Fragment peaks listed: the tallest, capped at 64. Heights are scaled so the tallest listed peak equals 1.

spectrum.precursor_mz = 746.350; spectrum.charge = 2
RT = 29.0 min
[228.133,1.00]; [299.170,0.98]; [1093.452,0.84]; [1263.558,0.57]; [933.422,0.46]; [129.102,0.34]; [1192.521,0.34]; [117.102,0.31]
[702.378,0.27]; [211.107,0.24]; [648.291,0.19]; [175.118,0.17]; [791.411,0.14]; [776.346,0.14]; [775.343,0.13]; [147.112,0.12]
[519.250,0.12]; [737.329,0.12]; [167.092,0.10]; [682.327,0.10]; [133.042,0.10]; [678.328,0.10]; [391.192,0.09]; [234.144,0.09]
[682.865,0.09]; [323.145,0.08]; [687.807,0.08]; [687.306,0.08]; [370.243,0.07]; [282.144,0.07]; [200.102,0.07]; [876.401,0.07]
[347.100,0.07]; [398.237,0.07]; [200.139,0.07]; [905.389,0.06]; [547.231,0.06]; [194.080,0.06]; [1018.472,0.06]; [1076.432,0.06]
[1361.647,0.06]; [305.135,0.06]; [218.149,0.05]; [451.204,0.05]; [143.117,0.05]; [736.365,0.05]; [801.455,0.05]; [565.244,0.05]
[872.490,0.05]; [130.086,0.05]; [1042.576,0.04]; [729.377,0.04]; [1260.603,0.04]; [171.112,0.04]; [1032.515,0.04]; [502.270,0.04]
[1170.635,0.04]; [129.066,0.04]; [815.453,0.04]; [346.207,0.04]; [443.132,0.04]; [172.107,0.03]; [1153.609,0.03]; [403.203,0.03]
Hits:
  VQAVC[+57.0215]GEVEQSER picked at isotope +1 (fairly high, 90%)
PTMs: carbamidomethylation on C5
Elemental formula: C59H99N19O24S
Explained peaks: 175.118 (y1), 391.192 (y3), 519.250 (y4), 648.291 (y5), 876.401 (y7), 933.422 (y8), 1093.452 (y9), 547.231 (y9 2+), 1192.521 (y10), 1263.558 (y11), 228.133 (b2), 299.170 (b3), 398.237 (b4), 1076.432 (y9-NH3), 687.306 (y12-H2O 2+), 211.107 (b2-NH3), 282.144 (b3-NH3), 200.139 (a2), 370.243 (a4), 737.329 (parent-NH3 2+), 143.117 (int. AV-CO), 171.112 (int. AV), 172.107 (int. QA-CO), 200.102 (int. QA), 347.100 (int. C[+57.0215]GE), 133.042 (imm(C(cam))), 687.807 (y12-H2O 2+ M+1)

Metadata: The sample is from Sparus aurata. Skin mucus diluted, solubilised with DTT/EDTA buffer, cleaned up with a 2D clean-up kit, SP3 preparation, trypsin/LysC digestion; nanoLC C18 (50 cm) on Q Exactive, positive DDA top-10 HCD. Experimental condition: material: skin mucus; treatment: hypoxia. The proteins underwent trypsin digestion. Measured on Q Exactive.